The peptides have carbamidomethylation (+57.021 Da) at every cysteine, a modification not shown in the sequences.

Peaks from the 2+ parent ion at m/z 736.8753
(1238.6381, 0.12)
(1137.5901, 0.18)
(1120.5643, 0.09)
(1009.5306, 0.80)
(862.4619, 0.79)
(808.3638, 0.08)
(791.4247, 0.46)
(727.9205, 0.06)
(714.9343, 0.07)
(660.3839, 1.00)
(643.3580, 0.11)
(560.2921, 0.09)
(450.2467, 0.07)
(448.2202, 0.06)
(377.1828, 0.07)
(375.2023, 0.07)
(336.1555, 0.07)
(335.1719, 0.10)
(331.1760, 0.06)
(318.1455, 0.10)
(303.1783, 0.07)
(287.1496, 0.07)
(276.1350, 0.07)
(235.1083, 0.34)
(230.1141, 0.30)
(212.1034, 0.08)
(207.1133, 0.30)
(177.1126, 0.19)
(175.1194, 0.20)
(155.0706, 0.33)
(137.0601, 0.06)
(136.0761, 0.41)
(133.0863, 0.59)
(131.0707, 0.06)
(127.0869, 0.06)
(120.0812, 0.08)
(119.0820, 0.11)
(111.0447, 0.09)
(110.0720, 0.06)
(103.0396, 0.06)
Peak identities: 175.1194 is y1 +R | 303.1783 is y2 +Q | 450.2467 is y3 +F | 660.3839 is y5 +PL | 791.4247 is y6 +M | 862.4619 is y7 +A | 1009.5306 is y8 +F | 1137.5901 is y9 +Q | 1238.6381 is y10 +T | 235.1083 is b2 +YA | 336.1555 is b3 +T | 643.3580 is y5-NH3 | 1120.5643 is y9-NH3 | 318.1455 is b3-H2O | 207.1133 is a2 | 212.1034 is internal-TQ-H2O | 230.1141 is internal-TQ | 276.1350 is internal-QF | 377.1828 is internal-TQF | 448.2202 is internal-ATQF | 120.0812 is Imm-F | 136.0761 is Imm-Y
Leading candidate: YATQFAMPLFQR, 0.99
Modifications: none; Formula: C69H101N17O17S; Theoretical neutral mass: 1471.7282 Da; Precursor mass error: +5.3 ppm; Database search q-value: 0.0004; Residues the ladder does not order: Y1-A2, P8-L9

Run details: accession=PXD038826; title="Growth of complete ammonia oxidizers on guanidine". Source species: Candidatus Nitrospira inopinata. Protease used: trypsin. Fragmentation: HCD; instrument: Q Exactive HF.